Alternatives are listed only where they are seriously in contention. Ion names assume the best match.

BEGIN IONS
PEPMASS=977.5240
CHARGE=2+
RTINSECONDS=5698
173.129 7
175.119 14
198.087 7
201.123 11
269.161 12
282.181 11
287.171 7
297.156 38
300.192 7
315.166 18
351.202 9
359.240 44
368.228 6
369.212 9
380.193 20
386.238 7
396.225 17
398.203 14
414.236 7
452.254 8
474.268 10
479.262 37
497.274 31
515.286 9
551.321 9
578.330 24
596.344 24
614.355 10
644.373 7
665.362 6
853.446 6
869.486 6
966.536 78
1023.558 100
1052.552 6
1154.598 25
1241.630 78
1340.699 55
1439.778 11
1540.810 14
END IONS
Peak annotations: int(TV-CO) (173.129) | y1 (175.119) | int(TV) (201.123) | int(VTV-H2O) (282.181) | a4 (287.171) | b4-H2O (297.156) | int(VTV) (300.192) | b4 (315.166) | y3 (359.240) | int(GPPQ) (380.193) | a5 (386.238) | b5-H2O (396.225) | b5 (414.236) | y4 (474.268) | b6-H2O (497.274) | b6 (515.286) | b7-H2O (596.344) | b7 (614.355) | y6 (644.373) | y8 (869.486) | y9 (966.536) | y10 (1023.558) | y11 (1154.598) | y12 (1241.630) | y13 (1340.699) | y14 (1439.778) | y15 (1540.810)
Candidates:
#1 VGGTVTVVSMGPPQAVDALR - 0.99
Mods: none
Elemental formula: C84H144N24O27S
Theoretical neutral mass: 1953.0353 Da
Error: -1.0 ppm
Intensity explained: 81%
Backbone bonds with an ion: 13 of 19
Order not fixed by the main ion series: V1-T4, P13-Q14, A15-V16, A18-L19

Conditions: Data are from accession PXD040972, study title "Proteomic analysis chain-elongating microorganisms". Conditions of this sample: organism: Clostridium kluyveri-dominated enrichment culture; material: cell pellet; medium: mineral medium. Protein digestion was performed with trypsin. Fragmentation by HCD; spectra measured on Q Exactive.